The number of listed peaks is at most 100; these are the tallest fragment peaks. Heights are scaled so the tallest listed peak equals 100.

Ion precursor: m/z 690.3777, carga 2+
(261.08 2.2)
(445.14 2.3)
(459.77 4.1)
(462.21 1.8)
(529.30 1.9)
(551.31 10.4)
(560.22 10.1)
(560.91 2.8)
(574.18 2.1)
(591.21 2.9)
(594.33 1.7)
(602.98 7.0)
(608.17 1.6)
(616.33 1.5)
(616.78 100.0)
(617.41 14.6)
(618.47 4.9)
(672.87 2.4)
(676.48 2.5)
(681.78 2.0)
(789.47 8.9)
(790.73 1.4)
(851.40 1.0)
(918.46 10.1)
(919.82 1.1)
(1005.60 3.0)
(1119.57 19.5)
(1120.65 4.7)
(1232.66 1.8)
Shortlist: {"[+229.1629]-LWFIESNIE": 0.99}
Elemental formula: C63[13C]4H99N12[15N]O18 | Calculated monoisotopic mass: 1378.7336 Da | Backbone bonds with an ion: 7 of 8 | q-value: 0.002 | Protein: DNA protection during starvation protein (dps, P0ABT3) | Location: 159-167 | Species: Escherichia coli | Precursor neutral mass: 1378.741 Da | Termini: one end was not made by the enzyme | Residues the ladder does not order: L1-W2
Ion assignments:
mz,ion
261.08,y2
445.14,y4-NH3
462.21,y4
529.30,b2
574.18,y5-NH3
591.21,y5
676.48,b3
789.47,b4
851.40,y7
918.46,b5
1005.60,b6
1119.57,b7
1120.65,b7 isotope
1232.66,b8

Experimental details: In terms of species, the sample is from Escherichia coli. Sample details: strain: DH5-alpha; material: cell lysate digest; medium: LB broth. The proteins had been digested by trypsin. The instrument in this experiment was Orbitrap Fusion; ions were fragmented by CID. MS2 resolution: low (0.5 m/z tolerance).